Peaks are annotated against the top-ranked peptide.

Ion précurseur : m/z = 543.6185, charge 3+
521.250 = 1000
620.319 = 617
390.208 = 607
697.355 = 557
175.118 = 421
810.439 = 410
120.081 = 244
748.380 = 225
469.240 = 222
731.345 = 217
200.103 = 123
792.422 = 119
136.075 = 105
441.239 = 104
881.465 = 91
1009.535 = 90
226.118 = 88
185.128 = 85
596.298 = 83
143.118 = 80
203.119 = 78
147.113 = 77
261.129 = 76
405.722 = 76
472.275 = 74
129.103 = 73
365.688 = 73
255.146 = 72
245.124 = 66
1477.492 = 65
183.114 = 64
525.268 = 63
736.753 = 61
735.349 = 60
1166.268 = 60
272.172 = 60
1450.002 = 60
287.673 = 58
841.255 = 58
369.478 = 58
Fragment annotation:
y1 +R	175.12
y4 +GAS	390.21
y5 +M	521.25
y5^2	261.13
y6 +V	620.32
y7 +Q	748.38
b5	469.24
b7 +LD	697.36
b8 +L	810.44
b9 +A	881.47
b10 +Q	1009.54
y2-NH3	245.12
y7-NH3	731.35
y7-H2O^2	365.69
b8-H2O	792.42
internal AL	185.13
internal QA	200.10
internal PQ	226.12
Candidates, best first:
  TPQAALDLAQVMGASR 0.99
PTMs: none
Chemical formula: C68H117N21O23S
Monoisotopic mass: 1627.8352 Da
Matched intensity: 75%
Bond coverage: 8 of 15
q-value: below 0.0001
Species: Paracoccus denitrificans
Order taken from the database: T1-A5, L6-D7, G13-S15

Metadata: Sample: Paracoccus denitrificans SD1. The sample: material: cells. Cleaved with trypsin. Instrument: Orbitrap Exploris 480 (fragmentation by HCD).